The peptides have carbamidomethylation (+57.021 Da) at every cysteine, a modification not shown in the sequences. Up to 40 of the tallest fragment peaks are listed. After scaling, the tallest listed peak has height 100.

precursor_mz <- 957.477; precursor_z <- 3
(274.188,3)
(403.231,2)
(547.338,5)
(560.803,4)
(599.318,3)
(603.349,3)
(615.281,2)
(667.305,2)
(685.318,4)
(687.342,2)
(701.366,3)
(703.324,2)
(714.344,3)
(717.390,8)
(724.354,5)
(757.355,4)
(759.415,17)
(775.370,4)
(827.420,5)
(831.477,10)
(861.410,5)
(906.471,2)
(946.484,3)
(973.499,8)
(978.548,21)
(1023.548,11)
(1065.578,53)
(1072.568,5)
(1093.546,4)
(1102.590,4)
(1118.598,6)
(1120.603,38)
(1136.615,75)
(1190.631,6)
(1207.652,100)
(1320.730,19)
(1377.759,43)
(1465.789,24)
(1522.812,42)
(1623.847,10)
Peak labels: [(560.803, "y10²⁺"), (599.318, "y5"), (701.366, "y13-H2O²⁺"), (714.344, "y6"), (827.420, "y7"), (1023.548, "y9"), (1102.590, "y10-H2O"), (1120.603, "y10")]
Ranking:
* VTGQNMLISETNYADLPPVLDSDHLK, weak, 60%
Neutral mass: 2869.409 Da

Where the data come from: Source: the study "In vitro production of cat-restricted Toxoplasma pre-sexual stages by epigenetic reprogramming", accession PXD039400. The study's record names Homo sapiens and Toxoplasma gondii RH. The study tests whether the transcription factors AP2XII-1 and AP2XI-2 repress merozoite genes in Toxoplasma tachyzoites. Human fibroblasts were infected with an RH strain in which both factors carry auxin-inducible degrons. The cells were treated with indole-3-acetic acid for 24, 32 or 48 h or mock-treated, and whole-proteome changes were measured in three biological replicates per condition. Recorded for this sample: strain: RH AP2XII-1 mAID / AP2XI-2 mAID; material: infected human foreskin fibroblast cells; genotype: AP2XII-1 and AP2XI-2 conditional double knockdown (auxin-inducible degron); treatment: indole-3-acetic acid (AP2 depletion); time: 48 h; medium: DMEM with 10% fetal bovine serum. The proteins underwent trypsin digestion. Acquisition was done on Q Exactive HF.